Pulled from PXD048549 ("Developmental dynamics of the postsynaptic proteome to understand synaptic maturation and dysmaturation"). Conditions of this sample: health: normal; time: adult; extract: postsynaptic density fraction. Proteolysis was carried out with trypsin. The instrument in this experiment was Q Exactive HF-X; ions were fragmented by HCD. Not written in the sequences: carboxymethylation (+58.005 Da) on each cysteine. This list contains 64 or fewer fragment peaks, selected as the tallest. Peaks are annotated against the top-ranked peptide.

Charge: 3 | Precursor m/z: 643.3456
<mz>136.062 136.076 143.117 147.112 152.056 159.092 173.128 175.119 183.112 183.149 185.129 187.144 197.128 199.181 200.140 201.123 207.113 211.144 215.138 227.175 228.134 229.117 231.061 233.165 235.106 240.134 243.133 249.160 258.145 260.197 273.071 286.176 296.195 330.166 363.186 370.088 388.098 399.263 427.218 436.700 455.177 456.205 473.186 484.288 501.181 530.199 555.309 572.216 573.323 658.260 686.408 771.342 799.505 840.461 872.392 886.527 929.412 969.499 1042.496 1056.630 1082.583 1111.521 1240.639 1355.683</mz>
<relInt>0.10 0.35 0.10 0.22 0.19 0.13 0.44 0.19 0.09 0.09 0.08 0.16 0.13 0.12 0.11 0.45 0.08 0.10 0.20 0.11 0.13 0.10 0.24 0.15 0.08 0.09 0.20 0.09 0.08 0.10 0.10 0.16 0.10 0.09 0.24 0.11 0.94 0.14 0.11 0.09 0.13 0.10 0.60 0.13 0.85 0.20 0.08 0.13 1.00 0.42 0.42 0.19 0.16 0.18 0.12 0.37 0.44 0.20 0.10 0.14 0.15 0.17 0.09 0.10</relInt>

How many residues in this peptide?
A total of 17 residues.

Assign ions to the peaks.
y1 +K 147.112 | y3 +SE 363.186 | y5 +PL 573.323 | y6 +L 686.408 | y8 +SL 886.527 | y10 +GL 1056.630 | b4 530.199 | b5 +Q 658.260 | b6 +L 771.342 | b7 +T 872.392 | b7 2+ 436.700 | b8 +G 929.412 | b9 +L 1042.496 | b12 +SLL 1355.683 | y2-H2O 258.145 | y5-H2O 555.309 | b8-H2O 2+ 456.205 | b10-H2O 1111.521 | internal-LSE 330.166 | internal-PLSE 427.218

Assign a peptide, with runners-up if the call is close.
{"CRPDQLTGLSLLPLSEK": "very high"}

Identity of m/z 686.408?
The ion y6 gives the peak at m/z 686.408; it corresponds to the last 6 residues (LPLSEK), charge 1+.

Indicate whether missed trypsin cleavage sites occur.
No site was missed.

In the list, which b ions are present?
b4, b5, b6, b7, b8, b9 and b12.